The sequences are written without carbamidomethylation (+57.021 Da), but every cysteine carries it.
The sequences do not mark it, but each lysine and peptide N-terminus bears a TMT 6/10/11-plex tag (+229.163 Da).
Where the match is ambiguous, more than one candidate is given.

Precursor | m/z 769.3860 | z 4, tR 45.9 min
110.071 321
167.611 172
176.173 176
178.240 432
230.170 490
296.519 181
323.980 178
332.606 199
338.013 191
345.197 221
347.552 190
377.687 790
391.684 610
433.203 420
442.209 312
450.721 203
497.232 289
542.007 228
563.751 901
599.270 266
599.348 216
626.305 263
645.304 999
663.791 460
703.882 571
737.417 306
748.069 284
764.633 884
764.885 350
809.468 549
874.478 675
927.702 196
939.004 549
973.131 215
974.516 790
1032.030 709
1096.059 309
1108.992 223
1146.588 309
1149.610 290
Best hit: DGQDHTQDAELVETRPAGDGTFQK as its M+1 isotope, high
Modifications: only the fixed ones
Calculated mass: 3072.5154 Da
Share of listed intensity explained: 71%
Bonds covered: 11 of 23
Precursor neutral mass: 3073.515 Da (M+1 peak)
Stretches of unproven order: G2-D4, L11-E13, T14-R15, P16-D19, G20-K24
Peaks accounted for:
110.071 321 imm(H)
167.611 172 ?
176.173 176 ?
178.240 432 ?
230.170 490 tag ion
296.519 181 ?
323.980 178 ?
332.606 199 ?
338.013 191 ?
345.197 221 b1
347.552 190 ?
377.687 790 ?
391.684 610 b5++
433.203 420 b6-H2O++
442.209 312 b6++
450.721 203 ?
497.232 289 b7-H2O++
542.007 228 ?
563.751 901 b8++
599.270 266 b9++
599.348 216 ?
626.305 263 ?
645.304 999 b4
663.791 460 b10++
703.882 571 y11++
737.417 306 ?
748.069 284 ?
764.633 884 prec-H2O++++
764.885 350 prec-NH3++++
809.468 549 y5
874.478 675 y14++
927.702 196 ?
939.004 549 y15++
973.131 215 ?
974.516 790 y16++
1032.030 709 y17++
1096.059 309 y18++
1108.992 223 ?
1146.588 309 y19++
1149.610 290 y9

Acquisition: Species of origin: Felis catus. Experimental condition: material: kidney medulla. The enzyme used for digestion was trypsin. Spectrometer: Orbitrap Fusion Lumos.